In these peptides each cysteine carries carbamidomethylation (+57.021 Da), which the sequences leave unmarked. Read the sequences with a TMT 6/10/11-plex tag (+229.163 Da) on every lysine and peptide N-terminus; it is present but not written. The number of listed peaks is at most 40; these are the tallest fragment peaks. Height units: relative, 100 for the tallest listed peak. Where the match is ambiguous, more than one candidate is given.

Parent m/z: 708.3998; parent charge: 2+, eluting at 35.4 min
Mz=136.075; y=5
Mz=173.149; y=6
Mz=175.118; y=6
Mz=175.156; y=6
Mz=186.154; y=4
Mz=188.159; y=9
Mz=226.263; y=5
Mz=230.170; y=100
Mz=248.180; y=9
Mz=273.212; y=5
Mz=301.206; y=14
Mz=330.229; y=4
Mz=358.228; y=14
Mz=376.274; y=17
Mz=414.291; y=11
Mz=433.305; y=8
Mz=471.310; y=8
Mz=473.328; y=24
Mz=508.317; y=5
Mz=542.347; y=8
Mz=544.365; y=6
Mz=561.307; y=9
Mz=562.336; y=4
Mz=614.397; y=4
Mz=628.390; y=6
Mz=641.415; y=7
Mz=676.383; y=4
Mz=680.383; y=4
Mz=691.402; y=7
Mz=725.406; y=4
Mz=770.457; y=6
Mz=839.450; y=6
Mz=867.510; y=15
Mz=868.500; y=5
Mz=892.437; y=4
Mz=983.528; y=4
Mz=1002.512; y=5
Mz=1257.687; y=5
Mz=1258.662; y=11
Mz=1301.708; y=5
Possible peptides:
1) ALYNYEGK (firm)
Chemical formula: C60[13C]8H104N12[15N]2O18
Matched intensity: 48%
Bonds covered: 7 of 7
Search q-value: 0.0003
Protein: E3 ubiquitin-protein ligase SH3RF1 (SH3RF1, Q7Z6J0)
Species: Homo sapiens
Residues the ladder does not order: none
Ion assignments:
136.075: imm Y
230.170: whole tag
273.212: a1
301.206: b1
376.274: y1
414.291: b2
433.305: y2
562.336: y3
691.402: b4
725.406: y4
839.450: y5
1002.512: y6

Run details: Sample organism: Homo sapiens. Experimental condition: strain: SaOS-2; material: osteosarcoma cells; tmt mix: MST4 overexpression and empty vector control, three replicates each. The proteins were cleaved with trypsin. Spectra were acquired by HCD fragmentation; the instrument was Orbitrap Fusion.